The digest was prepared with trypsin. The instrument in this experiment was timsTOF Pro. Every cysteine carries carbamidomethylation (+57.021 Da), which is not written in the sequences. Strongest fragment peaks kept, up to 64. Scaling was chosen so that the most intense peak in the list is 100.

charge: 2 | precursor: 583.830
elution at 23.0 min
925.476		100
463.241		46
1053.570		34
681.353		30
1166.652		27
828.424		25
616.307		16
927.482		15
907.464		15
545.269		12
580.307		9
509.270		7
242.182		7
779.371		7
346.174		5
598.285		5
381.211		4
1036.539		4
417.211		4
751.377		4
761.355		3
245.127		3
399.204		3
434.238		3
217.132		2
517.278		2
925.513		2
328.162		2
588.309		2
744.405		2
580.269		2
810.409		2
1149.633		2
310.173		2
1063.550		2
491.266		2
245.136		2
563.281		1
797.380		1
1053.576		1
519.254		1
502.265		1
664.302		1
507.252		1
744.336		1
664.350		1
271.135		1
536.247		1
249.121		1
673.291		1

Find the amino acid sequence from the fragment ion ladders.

The precursor appears at m/z 583.830 with charge 2+; its neutral mass is 1165.645 Da.

y ions: C-terminus first, starting mass water plus a proton (19.018):
y2 310.173: +291.155 = possibly K + Y
y3 381.211: +71.038 = A
y4 509.270: +128.059 = Q
y5 580.307: +71.037 = A
y6 681.353: +101.046 = T
y7 828.424: +147.071 = F
y8 925.476: +97.052 = P
y9 1053.576: +128.100 = K
The whole peptide (MH+) lies 113.08 above the last y ion, matching L/I

The steps fix LKPFTAQA<gap 291.155>, where a mass stands for residues that they leave open. Read L as L or I.

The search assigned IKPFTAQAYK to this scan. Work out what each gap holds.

291.155 = YK (calculated 291.158)
Peptide mass: 1165.650 Da (calculated).

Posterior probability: 99%
Ions assigned: int PF-28 (217.132) | b2 (242.182) | int PF (245.127) | int FT (249.121) | y2 (310.173) | int PFT-18 (328.162) | int PFT (346.174) | y3 (381.211) | int PFTA (417.211) | y8^2+ (463.241) | b9-17^2+ (502.265) | y4 (509.270) | int PFTAQ (545.269) | y5-17 (563.281) | y5 (580.307) | int PFTAQA (616.307) | y6 (681.353) | y7-18 (810.409) | y7 (828.424) | y8-18 (907.464) | y8 (925.476) | y9-17 (1036.539) | y9 (1053.576) | precursor (1166.652)